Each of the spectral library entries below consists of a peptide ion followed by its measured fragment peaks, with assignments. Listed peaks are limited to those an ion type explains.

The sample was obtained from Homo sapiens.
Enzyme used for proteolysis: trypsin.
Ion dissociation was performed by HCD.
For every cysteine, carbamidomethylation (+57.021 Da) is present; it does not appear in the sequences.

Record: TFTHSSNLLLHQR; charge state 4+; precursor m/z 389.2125
101.072 9 Imm-Q
110.072 84 Imm-H
112.088 7 Imm-R-NH3
120.081 48 Imm-F
175.120 32 y1
211.120 4 int TH-CO
220.623 5 y3(2+)
221.129 84 a2
225.099 4 int HS
239.115 20 int TH
249.124 4 b2
251.151 4 int LH
286.152 6 y2-NH3
289.115 6 int SSN
303.178 25 y2
426.174 5 int HSSN
440.238 65 y3
553.323 100 y4
666.407 36 y5
775.340 2 b7
779.491 6 y6
888.424 2 b8
Confidence: 99%